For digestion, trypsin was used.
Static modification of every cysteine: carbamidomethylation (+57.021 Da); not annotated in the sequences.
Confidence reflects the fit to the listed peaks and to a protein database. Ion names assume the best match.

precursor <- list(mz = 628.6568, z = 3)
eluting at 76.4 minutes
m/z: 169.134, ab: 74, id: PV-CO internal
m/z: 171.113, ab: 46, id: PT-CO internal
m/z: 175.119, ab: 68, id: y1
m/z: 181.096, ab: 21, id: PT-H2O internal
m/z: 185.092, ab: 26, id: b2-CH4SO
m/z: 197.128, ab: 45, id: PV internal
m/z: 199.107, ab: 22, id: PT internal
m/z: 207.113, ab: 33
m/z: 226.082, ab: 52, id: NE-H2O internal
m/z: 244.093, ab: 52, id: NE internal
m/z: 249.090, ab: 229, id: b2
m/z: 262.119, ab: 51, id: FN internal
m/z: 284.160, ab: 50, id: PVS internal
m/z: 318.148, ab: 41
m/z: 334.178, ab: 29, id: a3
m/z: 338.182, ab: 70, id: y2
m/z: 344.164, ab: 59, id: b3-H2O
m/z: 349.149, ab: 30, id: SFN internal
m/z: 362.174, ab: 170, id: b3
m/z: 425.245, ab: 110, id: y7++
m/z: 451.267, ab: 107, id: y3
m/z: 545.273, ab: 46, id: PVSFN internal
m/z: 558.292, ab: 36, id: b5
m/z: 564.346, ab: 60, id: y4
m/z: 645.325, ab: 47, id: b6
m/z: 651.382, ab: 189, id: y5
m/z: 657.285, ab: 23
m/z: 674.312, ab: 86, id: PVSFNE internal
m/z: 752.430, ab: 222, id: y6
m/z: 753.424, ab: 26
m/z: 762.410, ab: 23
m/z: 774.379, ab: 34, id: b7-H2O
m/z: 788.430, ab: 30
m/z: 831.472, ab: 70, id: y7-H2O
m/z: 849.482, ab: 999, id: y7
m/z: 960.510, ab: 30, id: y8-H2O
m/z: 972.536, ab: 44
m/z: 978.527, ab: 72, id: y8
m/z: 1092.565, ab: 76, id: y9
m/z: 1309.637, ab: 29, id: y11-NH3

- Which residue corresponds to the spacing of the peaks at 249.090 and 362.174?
  The match is leucine or isoleucine (L/I): gap 113.084, residue mass 113.084.

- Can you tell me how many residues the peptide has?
  Residue count: 16.

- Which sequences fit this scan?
  M(ox)TLPVSFNEPTSLLYR
Estimated confidence: secure